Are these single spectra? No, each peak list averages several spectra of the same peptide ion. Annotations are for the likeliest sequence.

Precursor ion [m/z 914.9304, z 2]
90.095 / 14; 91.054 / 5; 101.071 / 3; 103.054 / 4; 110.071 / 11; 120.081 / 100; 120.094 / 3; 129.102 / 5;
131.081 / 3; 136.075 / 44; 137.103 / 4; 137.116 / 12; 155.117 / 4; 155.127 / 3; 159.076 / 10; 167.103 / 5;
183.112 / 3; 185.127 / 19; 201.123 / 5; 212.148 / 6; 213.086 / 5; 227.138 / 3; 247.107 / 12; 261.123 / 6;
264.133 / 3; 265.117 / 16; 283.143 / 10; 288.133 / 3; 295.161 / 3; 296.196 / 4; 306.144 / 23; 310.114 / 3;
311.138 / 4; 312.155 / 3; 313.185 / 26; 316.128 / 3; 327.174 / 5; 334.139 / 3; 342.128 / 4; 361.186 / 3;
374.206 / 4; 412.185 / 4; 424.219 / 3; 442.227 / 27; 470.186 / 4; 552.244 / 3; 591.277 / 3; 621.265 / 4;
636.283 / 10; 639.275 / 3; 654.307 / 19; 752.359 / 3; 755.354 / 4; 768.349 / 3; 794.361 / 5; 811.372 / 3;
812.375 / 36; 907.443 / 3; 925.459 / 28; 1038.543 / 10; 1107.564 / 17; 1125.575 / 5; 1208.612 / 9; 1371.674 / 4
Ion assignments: 159.076 (b2 +TG); 306.144 (b3 +F); 288.133 (b3-18); 639.275 (b5-18); 131.081 (a2); 342.128 (int PDE); 470.186 (int PDEQ); 552.244 (int YM[+57.0215]SL); 101.071 (imm. Q); 120.081 (imm. F); 136.075 (imm. Y)
Shortlist:
* TGFYM[+57.0215]SLIGTPDEQR[+57.0215]	tentative

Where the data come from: organism=Escherichia coli. MS2 fragmentation method: HCD.